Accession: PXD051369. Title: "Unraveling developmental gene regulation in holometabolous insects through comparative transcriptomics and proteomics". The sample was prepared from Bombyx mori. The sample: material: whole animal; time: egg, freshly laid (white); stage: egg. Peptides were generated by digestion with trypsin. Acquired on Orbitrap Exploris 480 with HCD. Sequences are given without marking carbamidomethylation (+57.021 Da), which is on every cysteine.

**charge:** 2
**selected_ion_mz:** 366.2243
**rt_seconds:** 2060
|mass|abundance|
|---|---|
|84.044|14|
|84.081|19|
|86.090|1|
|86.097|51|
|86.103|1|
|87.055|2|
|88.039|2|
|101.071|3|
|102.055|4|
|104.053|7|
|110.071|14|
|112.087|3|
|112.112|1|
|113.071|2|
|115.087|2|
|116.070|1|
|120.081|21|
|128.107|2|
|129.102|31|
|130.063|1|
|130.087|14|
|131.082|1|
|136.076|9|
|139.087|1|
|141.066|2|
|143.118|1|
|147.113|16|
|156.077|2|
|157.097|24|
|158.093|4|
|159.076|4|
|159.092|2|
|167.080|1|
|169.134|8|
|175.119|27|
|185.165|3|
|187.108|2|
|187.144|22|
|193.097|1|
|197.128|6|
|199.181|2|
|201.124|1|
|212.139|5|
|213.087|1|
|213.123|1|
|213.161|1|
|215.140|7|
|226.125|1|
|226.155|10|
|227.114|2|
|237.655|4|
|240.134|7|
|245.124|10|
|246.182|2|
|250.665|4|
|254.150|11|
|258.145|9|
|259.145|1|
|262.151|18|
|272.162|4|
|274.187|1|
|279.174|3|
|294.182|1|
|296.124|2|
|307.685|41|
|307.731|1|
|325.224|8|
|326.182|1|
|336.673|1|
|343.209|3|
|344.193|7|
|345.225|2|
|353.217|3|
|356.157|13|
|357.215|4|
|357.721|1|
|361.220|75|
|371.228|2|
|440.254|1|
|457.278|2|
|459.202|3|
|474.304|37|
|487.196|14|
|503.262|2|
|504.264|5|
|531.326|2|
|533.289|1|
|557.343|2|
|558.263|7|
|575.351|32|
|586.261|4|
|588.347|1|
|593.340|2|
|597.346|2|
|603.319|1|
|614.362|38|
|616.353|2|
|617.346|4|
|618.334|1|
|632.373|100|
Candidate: VGTIVSR
ID confidence: very high, 99%
Calculated monoisotopic mass: 730.4337 Da; Mass error: +0.4 ppm; Explained intensity: 69%; Backbone bonds with an ion: 6 of 6; Protein: Small ribosomal subunit protein eS4 (RpS4, Q5UAP0); Location: 192-198; Protein's organism: Bombyx mori; Neutral mass: 730.434 Da
Fragment assignments:
  86.097 immonium L/I
  112.087 immonium R-NH3
  129.102 a2
  131.082 int. GT-CO
  139.087 b2-H2O
  141.066 int. GT-H2O
  157.097 b2
  158.093 y1-NH3
  159.076 int. GT
  175.119 y1
  185.165 int. IV-CO
  187.108 int. VS
  187.144 int. TI-CO
  197.128 int. TI-H2O
  213.161 int. IV
  215.140 int. TI
  237.655 y4++
  240.134 b3-H2O
  245.124 y2-NH3
  254.150 int. GTI-H2O
  258.145 b3
  262.151 y2
  272.162 int. GTI
  279.174 y5-H2O++
  307.685 y6-H2O++
  343.209 y3-H2O
  344.193 y3-NH3
  353.217 b4-H2O
  357.215 parent-H2O++
  361.220 y3
  371.228 b4
  457.278 y4-NH3
  474.304 y4
  557.343 y5-H2O
  575.351 y5
  614.362 y6-H2O
  632.373 y6